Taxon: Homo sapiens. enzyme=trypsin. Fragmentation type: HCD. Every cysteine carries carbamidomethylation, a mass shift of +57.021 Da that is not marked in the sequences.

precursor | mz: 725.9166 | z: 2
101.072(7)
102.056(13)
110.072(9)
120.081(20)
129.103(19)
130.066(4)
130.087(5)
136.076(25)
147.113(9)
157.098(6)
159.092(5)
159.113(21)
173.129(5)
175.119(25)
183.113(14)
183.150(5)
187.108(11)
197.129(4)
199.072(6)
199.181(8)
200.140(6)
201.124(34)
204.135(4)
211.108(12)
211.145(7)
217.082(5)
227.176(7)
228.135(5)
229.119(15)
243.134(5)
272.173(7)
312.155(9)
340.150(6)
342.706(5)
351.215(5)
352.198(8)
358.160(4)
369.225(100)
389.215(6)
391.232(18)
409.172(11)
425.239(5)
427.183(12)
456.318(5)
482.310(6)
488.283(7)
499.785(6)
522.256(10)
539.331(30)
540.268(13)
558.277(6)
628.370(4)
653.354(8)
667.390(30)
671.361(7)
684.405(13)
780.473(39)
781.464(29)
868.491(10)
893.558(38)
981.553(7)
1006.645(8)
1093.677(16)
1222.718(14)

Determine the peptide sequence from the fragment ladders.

The 2+ precursor ion, m/z 725.9166, has neutral mass 1449.819 Da.

y ions read from the C-terminal end; the starting point is water plus a proton (19.018):
y1 175.119: +156.101 = R
y2 272.173: +97.054 = P
y3 369.225: +97.052 = P
y4 482.310: +113.085 = L/I
y5 539.331: +57.021 = G
y6 667.390: +128.059 = Q
y7 780.473: +113.083 = L/I
y8 893.558: +113.085 = L/I
y9 1006.645: +113.087 = L/I
y10 1093.677: +87.032 = S
y11 1222.718: +129.041 = E
From the last y ion up to MH+: 228.11 = a mass that would fit D + L/I, or E + V, or M + P

b series, reading in from the N-terminus, initial value a proton (1.007):
b2 229.119: +228.112 = a mass that would fit D + L/I, or E + V, or M + P
b3 358.160: +129.041 = E
b5 558.277: +200.117 = a mass that would fit L/I + S, or T + V
b6 671.361: +113.084 = L/I

So far the sequence reads [gap 228.112]ESLLLQGLPPR, with masses in place of the unread parts. Each L may be isoleucine.

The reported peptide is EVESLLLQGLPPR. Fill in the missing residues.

- EV: calculated 228.111, observed 228.112
Peptide mass: 1449.819 Da (calculated).

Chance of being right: 99%
Fragment matches:
175.119	y1
272.173	y2
369.225	y3
482.310	y4
539.331	y5
667.390	y6
780.473	y7
893.558	y8
1006.645	y9
1093.677	y10
1222.718	y11
229.119	b2
358.160	b3
558.277	b5
671.361	b6
351.215	y3-H2O
352.198	y3-NH3
211.108	b2-H2O
340.150	b3-H2O
427.183	b4-H2O
540.268	b5-H2O
653.354	b6-H2O
102.056	a1
201.124	a2
183.150	LP-CO internal
199.072	ES-H2O internal
199.181	LL-CO internal
211.145	LP internal
217.082	ES internal
227.176	LL internal
101.072	immonium Q